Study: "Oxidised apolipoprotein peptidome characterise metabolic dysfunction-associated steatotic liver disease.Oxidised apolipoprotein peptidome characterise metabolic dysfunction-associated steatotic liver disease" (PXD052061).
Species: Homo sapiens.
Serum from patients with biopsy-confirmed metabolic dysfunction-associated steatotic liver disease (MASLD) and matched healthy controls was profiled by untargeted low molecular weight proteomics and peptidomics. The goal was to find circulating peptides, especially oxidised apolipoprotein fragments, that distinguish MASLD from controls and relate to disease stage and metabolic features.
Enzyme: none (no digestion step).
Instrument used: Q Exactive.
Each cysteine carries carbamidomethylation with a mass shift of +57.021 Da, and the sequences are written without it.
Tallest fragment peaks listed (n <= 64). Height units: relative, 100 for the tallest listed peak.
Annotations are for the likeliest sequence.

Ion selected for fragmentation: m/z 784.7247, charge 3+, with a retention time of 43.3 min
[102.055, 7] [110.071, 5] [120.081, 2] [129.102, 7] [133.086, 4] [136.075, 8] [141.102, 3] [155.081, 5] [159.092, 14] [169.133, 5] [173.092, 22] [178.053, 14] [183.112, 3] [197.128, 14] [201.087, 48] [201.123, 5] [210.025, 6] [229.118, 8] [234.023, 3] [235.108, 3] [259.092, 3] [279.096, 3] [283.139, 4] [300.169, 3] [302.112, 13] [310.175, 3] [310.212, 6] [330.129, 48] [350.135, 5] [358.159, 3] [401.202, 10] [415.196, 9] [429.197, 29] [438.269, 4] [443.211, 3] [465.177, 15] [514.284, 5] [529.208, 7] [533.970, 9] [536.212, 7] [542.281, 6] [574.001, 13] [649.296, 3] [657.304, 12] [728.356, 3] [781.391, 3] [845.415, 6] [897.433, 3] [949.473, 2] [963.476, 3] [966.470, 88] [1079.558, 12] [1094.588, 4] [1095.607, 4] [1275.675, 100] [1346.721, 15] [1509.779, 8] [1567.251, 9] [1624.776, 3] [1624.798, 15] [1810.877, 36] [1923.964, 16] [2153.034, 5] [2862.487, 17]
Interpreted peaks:
m/z 310.18: y2 +KY
m/z 438.27: y3 +K
m/z 966.47: y8
m/z 1079.56: y9 +I
m/z 1275.68: y11 +PV
m/z 1346.72: y12 +A
m/z 1509.78: y13 +Y
m/z 1624.80: y14 +D
m/z 1810.88: y15 +W
m/z 1923.96: y16 +I
m/z 201.09: b2 +AE
m/z 330.13: b3 +E
m/z 429.20: b4 +V
m/z 542.28: b5 +I
m/z 728.36: b6 +W
m/z 897.43: y15-NH3 2+
m/z 173.09: a2
m/z 401.20: a4
m/z 514.28: a5
m/z 169.13: int PV-CO
m/z 197.13: int PV
m/z 201.12: int EV-CO
m/z 229.12: int EV
m/z 235.11: int YA
m/z 259.09: int EE
m/z 279.10: int DY
m/z 283.14: int PAN
m/z 300.17: int IW
m/z 302.11: int WD
m/z 310.21: int PVI
m/z 350.14: int DYA
m/z 358.16: int EEV
m/z 415.20: int IWD
m/z 465.18: int WDY
m/z 529.21: int PANMD
m/z 536.21: int WDYA
m/z 657.30: int PANMDK
m/z 102.06: imm E
m/z 136.08: imm Y
m/z 159.09: imm W
Leading candidate: AEEVIWDYAPVIPANMDKKY
Posterior probability: 0.99
PTMs: none
Elemental formula: C109H162N24O32S
Calculated monoisotopic mass: 2351.1508 Da
Precursor error: +0.6 ppm
Intensity explained: 82%
Bond coverage: 12 of 19
Order not shown by the fragments: A1-E2, P10-V11, P13-D17, K19-Y20